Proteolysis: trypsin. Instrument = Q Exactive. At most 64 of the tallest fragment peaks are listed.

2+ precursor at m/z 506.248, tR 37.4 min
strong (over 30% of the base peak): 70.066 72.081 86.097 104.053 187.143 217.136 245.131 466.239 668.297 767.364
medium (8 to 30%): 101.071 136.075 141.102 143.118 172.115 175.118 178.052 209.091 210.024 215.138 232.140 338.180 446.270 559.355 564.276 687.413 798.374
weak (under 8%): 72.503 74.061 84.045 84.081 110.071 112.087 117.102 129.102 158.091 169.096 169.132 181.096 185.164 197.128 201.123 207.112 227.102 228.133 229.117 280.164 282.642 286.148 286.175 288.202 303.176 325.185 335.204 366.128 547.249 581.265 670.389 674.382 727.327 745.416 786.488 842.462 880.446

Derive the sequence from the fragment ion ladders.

Precursor m/z 506.248 at 2+ works out to 1010.481 Da neutral mass.

y ladder as read from the C-terminus, with water plus a proton (19.018) as the base:
y1 175.118: +156.100 = R
y2 232.140: +57.022 = G
y3 303.176: +71.036 = A
y4 466.239: +163.063 = Y
y5 581.265: +115.026 = D
y6 668.297: +87.032 = S
y7 767.364: +99.067 = V
y8 880.446: +113.082 = L/I
Delta mass, final y ion to intact peptide (MH+): 131.04 = M

For the matched peptide, MLVSDYAGR, the calculated mass is 1010.486 Da. Caveat: nothing in these steps tells L from I.

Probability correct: 99%
Identified fragments: 217.14 (a2) | 72.08 (imm V) | 767.36 (y7) | 668.30 (y6) | 86.10 (imm L/I) | 245.13 (b2) | 104.05 (imm M) | 466.24 (y4) | 136.08 (imm Y) | 175.12 (y1) | 232.14 (y2) | 158.09 (y1-NH3) | 581.27 (y5) | 880.45 (y8) | 112.09 (imm R-NH3) | 366.13 (internal-SDY) | 286.15 (y3-NH3) | 303.18 (y3)